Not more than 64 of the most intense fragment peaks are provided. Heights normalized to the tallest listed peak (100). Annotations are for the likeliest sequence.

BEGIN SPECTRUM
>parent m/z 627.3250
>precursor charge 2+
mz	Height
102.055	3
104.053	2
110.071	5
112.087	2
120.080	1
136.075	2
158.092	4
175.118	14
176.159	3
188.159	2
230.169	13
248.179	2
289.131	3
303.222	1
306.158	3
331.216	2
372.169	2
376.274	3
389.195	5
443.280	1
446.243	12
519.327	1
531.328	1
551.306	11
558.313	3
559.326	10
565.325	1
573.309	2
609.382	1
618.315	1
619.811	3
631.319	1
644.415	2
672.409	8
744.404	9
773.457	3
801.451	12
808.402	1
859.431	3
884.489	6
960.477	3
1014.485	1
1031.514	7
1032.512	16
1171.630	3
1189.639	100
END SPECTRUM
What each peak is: y1 +R at 175.118 | y2 +M at 306.158 | y6 at 808.402 | b1 +[+229.1629]-T at 331.216 | b2 +D at 446.243 | b3 +I at 559.326 | b4 +I at 672.409 | b5 +E at 801.451 | y1-NH3 at 158.092 | y2-NH3 at 289.131 | y3-CH4SO at 389.195 | y5-CH4SO at 631.319 | y6-CH4SO at 744.404 | y7-CH4SO at 859.431 | b6-CH4SO at 884.489 | a1 at 303.222 | a3 at 531.328 | a4 at 644.415 | a5 at 773.457 | precursor-H2O^2 at 618.315 | E immonium at 102.055 | M immonium at 104.053 | R-NH3 immonium at 112.087 | tag ion at 230.169
First choice: [+229.1629]-TDIIEM[+15.9949]MR
Match confidence: secure, 99%
Not ruled out: none in contention
Mods: a TMT 6/10/11-plex tag on the N-terminus and oxidation on M6 | Molecular formula: C49[13C]4H93N12[15N]O17S2 | Monoisotopic mass: 1252.6358 Da | Precursor error: -0.3 ppm | Bond coverage: 7 of 7 | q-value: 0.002 | Protein's organism: Nematostella vectensis | Observed mass: 1252.635 Da

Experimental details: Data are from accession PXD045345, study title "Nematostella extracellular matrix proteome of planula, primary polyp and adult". Species sampled: Nematostella vectensis. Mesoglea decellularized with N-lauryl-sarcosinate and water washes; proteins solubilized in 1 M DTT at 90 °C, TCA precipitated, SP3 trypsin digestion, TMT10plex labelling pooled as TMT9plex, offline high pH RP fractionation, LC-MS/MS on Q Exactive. Sample conditions: material: decellularized mesoglea (extracellular matrix). Protease for the digest: trypsin. The mass spectrometer was Q Exactive.